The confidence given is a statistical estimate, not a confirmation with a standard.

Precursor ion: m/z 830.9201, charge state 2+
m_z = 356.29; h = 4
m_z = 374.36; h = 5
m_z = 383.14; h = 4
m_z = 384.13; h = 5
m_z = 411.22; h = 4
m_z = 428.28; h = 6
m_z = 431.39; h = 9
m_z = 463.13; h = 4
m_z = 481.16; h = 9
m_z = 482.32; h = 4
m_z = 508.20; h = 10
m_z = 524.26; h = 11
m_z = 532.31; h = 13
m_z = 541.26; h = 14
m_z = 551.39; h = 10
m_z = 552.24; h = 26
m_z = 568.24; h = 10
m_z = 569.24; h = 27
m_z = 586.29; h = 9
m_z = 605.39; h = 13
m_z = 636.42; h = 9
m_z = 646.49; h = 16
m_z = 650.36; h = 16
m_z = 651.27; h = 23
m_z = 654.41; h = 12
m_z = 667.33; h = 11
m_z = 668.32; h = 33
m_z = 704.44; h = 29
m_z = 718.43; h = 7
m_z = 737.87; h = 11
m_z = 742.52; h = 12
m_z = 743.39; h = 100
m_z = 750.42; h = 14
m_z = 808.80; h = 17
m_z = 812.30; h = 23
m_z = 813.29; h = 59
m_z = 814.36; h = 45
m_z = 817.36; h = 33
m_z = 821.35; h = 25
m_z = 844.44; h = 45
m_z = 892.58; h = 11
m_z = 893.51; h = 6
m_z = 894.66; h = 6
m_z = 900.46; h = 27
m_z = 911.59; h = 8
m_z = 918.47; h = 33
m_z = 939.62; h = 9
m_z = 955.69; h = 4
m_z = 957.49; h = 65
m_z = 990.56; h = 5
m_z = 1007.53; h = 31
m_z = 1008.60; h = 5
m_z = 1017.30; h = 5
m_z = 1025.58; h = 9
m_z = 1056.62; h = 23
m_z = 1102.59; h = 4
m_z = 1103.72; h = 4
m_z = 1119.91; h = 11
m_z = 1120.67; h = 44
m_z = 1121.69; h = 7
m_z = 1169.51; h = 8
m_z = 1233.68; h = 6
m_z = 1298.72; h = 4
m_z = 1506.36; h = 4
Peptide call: AYGAELVLTPGSEAM(ox)K(+8) (95%)
PTMs: oxidation on M15 and a heavy SILAC label on K16
Formula: C66[13C]6H117N15[15N]2O25S
Calculated monoisotopic mass: 1659.8269 Da
Mass error: -0.8 ppm
Intensity explained: 36%
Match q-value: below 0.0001
Organism: Staphylococcus aureus
Observed mass: 1659.826 Da
Residues the ladder does not order: A1-A4, E5-L6, G11-K16
Interpreted peaks:
| m/z | ion |
|---|---|
| 743.39 | y7 |
| 957.49 | y9 |
| 844.44 | y8 |
| 817.36 | b8 |
| 918.47 | b9 |
| 704.44 | b7 |
| 900.46 | b9-H2O |
| 1056.62 | y10 |
| 646.49 | y6 |
| 605.39 | b6 |
| 1298.72 | y12 |
| 356.29 | y3-NH3 |

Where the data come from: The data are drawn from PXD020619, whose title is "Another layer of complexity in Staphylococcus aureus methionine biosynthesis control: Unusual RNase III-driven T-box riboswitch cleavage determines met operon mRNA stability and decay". This sample is of Staphylococcus aureus subsp. aureus str. Newman origin. Sample conditions: strain: Newman; material: cells; medium: chemically defined medium without methionine; treatment: methionine addition after methionine deprivation; dose: 10 mM methionine. Cleaved with trypsin. Fragment masses are of low resolution, good to about 0.5 m/z.